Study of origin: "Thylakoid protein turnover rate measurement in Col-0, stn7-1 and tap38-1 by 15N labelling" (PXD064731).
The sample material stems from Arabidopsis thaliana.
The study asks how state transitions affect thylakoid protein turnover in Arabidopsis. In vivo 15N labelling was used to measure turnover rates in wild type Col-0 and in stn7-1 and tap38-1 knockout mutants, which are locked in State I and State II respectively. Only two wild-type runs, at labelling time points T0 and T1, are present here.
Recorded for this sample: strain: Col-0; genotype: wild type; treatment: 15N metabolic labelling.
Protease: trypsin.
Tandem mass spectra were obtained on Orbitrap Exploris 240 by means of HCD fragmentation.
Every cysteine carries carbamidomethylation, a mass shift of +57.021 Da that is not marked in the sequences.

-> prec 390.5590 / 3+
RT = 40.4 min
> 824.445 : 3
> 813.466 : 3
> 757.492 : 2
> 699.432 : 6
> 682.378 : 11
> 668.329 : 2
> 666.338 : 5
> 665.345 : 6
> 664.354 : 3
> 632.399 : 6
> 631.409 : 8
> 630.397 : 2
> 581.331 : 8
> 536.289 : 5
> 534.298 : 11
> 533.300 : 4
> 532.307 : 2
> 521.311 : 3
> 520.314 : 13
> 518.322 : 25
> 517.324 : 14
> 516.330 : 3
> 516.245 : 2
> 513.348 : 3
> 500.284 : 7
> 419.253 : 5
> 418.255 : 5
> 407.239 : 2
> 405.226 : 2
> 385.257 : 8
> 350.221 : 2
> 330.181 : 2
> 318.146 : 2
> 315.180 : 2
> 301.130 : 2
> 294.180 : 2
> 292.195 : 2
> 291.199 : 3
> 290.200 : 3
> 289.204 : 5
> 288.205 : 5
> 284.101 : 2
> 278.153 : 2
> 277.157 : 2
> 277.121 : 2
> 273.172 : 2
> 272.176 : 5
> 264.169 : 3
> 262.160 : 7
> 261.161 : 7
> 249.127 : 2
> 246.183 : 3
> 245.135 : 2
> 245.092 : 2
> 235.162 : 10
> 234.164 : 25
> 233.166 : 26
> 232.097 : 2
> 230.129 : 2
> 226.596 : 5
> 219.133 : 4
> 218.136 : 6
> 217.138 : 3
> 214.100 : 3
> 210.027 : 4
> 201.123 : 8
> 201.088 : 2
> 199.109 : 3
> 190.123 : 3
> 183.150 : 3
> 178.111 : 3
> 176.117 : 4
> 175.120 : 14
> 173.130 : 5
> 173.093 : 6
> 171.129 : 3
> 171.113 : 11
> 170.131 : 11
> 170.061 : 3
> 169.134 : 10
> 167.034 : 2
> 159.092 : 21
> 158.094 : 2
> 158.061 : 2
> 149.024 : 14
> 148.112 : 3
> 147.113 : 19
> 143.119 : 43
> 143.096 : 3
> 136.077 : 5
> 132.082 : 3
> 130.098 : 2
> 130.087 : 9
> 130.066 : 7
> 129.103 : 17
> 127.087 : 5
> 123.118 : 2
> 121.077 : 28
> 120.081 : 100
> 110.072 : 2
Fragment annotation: 175.120 [y1 +R]; 288.205 [y2 +I]; 385.257 [y3 +P]; 513.348 [y4 +K]; 699.432 [y5 +W]; 350.221 [y5²⁺]; 813.466 [y6 +N]; 407.239 [y6²⁺]; 500.284 [y7²⁺ +W]; 171.113 [b2 +GI]; 158.094 [y1-NH3]; 143.119 [a2]; 159.092 [Imm-W]
Top hit: GIWNWKPIR
Confidence: 99%
Mods: none | Precursor mass error: +3.9 ppm | Share of listed intensity explained: 18% | Backbone bonds with an ion: 7 of 8 | Measured neutral mass: 1168.655 Da | Order taken from the database: G1-I2